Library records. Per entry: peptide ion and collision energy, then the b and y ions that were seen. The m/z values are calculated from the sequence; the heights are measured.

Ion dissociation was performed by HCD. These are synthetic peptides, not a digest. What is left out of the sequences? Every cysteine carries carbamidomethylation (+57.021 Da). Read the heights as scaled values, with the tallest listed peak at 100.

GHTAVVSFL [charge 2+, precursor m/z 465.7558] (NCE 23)
132.102 97 y1
195.088 4 b2
279.170 75 y2
283.158 1 b6^2+
296.135 5 b3
326.674 12 b7^2+
366.202 14 y3
367.172 12 b4
400.208 8 b8^2+
465.271 9 y4
466.241 46 b5
565.309 56 b6
652.341 100 b7
799.410 74 b8

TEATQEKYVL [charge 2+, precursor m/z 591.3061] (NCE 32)
132.102 25 y1
231.098 100 b2
231.170 15 y2
302.135 21 b3
390.219 1 y6^2+
394.234 1 y3
394.693 2 b7^2+
403.182 7 b4
440.742 1 y7^2+
476.225 4 b8^2+
522.329 12 y4
525.759 1 b9^2+
531.241 7 b5
651.371 8 y5
660.284 14 b6
779.430 6 y6
788.378 16 b7
880.477 10 y7
951.442 52 b8
1050.510 10 b9
1080.557 1 y9

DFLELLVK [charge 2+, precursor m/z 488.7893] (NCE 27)
147.113 8 y1
246.181 8 y2
263.103 38 b2
357.742 5 y6^2+
359.265 7 y3
376.187 4 b3
431.276 4 y7^2+
472.349 12 y4
505.229 4 b4
601.392 47 y5
618.313 3 b5
714.476 100 y6

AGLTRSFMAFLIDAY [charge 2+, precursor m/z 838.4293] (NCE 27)
182.081 35 y1
242.150 6 b3
253.118 34 y2
343.198 3 b4
368.145 11 y3
432.723 3 b8^2+
468.242 24 b9^2+
481.229 10 y4
499.299 5 b5
541.776 76 b10^2+
594.313 4 y5
598.318 67 b11^2+
654.860 14 b12^2+
712.374 29 b13^2+
733.399 15 b7
741.382 4 y6
864.440 27 b8
935.477 65 b9
1082.545 100 b10
1195.629 89 b11
1308.713 35 b12
1423.740 14 b13
1434.709 5 y12

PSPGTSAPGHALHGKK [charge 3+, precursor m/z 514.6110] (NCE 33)
147.113 21 y1
185.092 79 b2
275.208 13 y2
332.229 18 y3
395.738 15 y7^2+
472.775 29 y9^2+
630.844 55 y13^2+
653.409 19 y6
679.370 100 y14^2+
722.886 52 y15^2+
944.542 49 y9

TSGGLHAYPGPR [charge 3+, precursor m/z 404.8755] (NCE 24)
175.119 1 y1
189.087 17 b2
213.627 6 y4^2+
272.172 1 y2
277.140 3 b6^2+
295.158 1 y5^2+
303.130 1 b4
312.659 2 b7^2+
329.193 3 y3
394.190 1 b8^2+
399.206 28 y7^2+
426.246 34 y4
455.748 2 y8^2+
484.259 7 y9^2+
512.770 100 y10^2+
553.273 1 b6
556.286 95 y11^2+
589.309 13 y5
624.310 2 b7
660.346 18 y6
787.373 1 b8
797.405 4 y7

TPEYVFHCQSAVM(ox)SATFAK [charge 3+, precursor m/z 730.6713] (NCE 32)
147.113 47 y1
199.108 100 b2
218.150 39 y2
328.150 32 b3
365.218 31 y3
435.723 11 y8^2+
466.266 31 y4
491.214 15 b4
517.724 16 b8^2+
537.303 8 y5
581.753 8 b9^2+
590.282 11 b5
624.335 45 y6
658.802 9 y12^2+
660.788 11 b11^2+
710.322 10 b12^2+
727.332 29 y13^2+
771.371 52 y7
800.866 22 y14^2+
850.400 22 y15^2+
870.439 34 y8
931.932 47 y16^2+
941.476 27 y9
996.453 33 y17^2+
1028.508 33 y10
1044.979 11 y18^2+
1156.567 17 y11
1316.597 24 y12
1320.568 10 b11

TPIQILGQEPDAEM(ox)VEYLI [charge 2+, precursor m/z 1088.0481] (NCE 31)
132.102 1 y1
199.108 3 b2
245.186 10 y2
312.192 7 b3
408.249 2 y3
440.250 24 b4
553.334 40 b5
666.419 40 b6
723.440 8 b7
851.499 28 b8
980.541 100 b9
1192.621 14 b11
1263.658 14 b12
1392.701 18 b13
1539.736 6 b14
1767.847 2 b16

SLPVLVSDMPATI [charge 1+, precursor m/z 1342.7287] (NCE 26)
401.239 34 y4
942.496 100 b9
1110.586 16 b11
1211.634 25 b12